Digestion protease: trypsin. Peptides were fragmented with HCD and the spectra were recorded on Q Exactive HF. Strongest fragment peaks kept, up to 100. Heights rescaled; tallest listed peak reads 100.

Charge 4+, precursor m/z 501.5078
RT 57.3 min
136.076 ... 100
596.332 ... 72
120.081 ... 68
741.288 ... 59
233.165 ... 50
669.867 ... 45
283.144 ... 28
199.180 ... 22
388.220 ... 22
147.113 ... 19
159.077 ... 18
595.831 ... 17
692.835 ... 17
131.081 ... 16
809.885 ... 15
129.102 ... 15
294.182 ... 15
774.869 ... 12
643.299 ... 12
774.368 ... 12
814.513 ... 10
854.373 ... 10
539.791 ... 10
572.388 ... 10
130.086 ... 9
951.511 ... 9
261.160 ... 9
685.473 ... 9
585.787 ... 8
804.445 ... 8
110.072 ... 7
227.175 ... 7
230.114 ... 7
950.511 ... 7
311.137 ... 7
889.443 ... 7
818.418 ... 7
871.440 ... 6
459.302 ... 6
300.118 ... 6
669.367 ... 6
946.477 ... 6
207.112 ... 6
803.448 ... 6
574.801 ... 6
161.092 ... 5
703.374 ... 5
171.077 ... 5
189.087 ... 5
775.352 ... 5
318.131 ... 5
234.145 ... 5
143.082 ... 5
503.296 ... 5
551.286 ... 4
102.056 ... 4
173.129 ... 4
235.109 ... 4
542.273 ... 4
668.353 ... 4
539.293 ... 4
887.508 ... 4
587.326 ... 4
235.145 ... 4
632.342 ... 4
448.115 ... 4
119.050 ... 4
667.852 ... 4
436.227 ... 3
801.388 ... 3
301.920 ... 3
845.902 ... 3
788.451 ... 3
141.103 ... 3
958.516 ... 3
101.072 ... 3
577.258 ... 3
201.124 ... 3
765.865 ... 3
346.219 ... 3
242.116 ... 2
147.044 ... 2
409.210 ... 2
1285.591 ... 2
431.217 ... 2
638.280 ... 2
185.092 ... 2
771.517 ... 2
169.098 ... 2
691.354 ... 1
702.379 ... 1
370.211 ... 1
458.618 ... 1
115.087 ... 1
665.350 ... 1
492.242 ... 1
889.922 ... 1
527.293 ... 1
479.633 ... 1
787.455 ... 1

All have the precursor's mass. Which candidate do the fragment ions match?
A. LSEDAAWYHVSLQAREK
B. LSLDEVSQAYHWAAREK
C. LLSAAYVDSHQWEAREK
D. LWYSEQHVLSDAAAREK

C; LLSAAYVDSHQWEAREK.

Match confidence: 99%
Explained peaks:
* 101.072 = immonium Q
* 102.056 = immonium E
* 110.072 = immonium H
* 129.102 = y1-H2O
* 130.086 = y1-NH3
* 136.076 = immonium Y
* 147.113 = y1
* 199.180 = a2
* 227.175 = b2
* 230.114 = internal SAA
* 503.296 = y4
* 542.273 = y8++
* 585.787 = y9++
* 632.342 = y5
* 643.299 = y10++
* 692.835 = y11++
* 774.368 = y12++
* 774.869 = y12++ iso1
* 801.388 = y6-NH3
* 809.885 = y13++
* 818.418 = y6
* 946.477 = y7
* 1285.591 = y10